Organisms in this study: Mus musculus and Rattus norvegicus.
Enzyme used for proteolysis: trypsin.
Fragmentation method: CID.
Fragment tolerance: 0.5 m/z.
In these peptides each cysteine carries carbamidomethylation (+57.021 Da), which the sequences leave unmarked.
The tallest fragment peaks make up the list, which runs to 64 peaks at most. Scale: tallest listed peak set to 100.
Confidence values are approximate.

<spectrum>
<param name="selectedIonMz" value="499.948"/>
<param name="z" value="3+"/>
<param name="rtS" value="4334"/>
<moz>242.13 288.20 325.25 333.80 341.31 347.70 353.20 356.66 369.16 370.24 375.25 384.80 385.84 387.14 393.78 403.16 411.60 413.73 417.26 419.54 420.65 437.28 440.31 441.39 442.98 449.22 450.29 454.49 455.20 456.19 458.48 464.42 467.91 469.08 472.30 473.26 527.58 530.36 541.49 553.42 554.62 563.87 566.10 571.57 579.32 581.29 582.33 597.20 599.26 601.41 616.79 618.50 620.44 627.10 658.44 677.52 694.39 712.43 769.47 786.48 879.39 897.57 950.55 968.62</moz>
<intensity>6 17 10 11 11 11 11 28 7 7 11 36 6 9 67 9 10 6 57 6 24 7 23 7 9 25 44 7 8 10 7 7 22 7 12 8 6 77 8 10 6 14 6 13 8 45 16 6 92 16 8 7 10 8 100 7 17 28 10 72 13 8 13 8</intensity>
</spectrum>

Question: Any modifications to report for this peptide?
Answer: Modifications to report: none.

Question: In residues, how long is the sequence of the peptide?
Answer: It has 13 residues.

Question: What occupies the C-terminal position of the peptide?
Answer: That is arginine (R).

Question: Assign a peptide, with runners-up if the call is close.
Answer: {"EELNIIQGALELR": "near certain, 99%"}

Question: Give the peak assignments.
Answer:
ion	m/z
y2	288.20
y3	417.26
y4	530.36
y5	601.41
y6	658.44
y7	786.48
y7++	393.78
y8++	450.29
y10++	563.87
y11++	620.44
b5	599.26
b6	712.43
b6++	356.66
b8	897.57
b8++	449.22
b9	968.62
b10++	541.49
y7-NH3	769.47
y7-H2O++	384.80
b5-H2O	581.29
b6-H2O	694.39
b6-H2O++	347.70
b8-H2O++	440.31
b9-H2O	950.55

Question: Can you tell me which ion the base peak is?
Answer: The ion y6 accounts for m/z 658.44: the last 6 residues (GALELR), charge 1+.